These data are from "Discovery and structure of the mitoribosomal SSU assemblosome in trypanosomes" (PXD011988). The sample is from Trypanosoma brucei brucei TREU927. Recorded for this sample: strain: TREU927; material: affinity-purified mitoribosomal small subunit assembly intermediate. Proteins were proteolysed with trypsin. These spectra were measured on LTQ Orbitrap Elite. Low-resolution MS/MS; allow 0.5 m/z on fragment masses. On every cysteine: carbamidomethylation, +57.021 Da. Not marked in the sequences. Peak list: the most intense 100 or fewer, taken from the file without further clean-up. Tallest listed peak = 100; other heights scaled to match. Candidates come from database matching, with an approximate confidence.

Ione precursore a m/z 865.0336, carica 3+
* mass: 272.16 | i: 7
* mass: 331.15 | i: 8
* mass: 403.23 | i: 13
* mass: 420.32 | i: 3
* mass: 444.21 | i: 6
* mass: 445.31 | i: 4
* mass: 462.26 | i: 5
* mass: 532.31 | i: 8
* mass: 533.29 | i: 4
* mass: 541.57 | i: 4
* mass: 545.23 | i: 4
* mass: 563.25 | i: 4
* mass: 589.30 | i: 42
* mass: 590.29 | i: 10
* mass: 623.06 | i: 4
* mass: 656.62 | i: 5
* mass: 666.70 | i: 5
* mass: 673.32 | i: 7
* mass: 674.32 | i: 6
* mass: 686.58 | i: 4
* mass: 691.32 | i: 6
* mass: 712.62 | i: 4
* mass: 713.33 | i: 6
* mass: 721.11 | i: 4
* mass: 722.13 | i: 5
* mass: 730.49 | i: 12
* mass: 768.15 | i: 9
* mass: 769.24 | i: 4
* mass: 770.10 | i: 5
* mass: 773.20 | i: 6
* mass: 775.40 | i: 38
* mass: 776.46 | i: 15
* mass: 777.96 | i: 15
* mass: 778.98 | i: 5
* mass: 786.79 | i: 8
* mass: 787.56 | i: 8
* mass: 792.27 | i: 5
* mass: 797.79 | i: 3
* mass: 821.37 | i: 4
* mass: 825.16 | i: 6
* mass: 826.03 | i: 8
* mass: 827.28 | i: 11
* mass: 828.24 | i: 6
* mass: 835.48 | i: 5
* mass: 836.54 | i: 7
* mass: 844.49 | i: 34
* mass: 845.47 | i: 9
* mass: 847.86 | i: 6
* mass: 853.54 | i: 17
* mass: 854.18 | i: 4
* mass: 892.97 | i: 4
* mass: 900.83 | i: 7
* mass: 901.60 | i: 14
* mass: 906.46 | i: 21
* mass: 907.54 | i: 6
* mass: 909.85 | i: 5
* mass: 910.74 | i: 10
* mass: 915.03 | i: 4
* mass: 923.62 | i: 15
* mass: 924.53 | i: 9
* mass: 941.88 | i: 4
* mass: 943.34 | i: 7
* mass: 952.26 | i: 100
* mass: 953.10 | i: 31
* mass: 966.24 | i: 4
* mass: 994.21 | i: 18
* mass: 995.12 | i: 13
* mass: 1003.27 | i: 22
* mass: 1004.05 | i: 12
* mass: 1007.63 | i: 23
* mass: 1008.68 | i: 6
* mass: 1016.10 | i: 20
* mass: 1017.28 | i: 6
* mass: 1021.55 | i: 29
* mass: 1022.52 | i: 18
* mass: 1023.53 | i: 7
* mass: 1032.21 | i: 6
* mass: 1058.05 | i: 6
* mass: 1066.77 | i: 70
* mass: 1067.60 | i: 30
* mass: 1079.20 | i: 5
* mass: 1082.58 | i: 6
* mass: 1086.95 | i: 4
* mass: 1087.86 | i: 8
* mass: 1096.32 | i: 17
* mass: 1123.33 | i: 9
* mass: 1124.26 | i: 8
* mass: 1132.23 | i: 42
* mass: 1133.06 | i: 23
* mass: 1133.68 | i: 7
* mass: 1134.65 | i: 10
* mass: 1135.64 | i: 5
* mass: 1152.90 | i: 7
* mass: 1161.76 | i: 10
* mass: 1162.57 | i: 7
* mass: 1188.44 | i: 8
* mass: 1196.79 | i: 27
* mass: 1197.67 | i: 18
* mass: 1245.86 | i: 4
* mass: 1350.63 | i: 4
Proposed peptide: no reliable match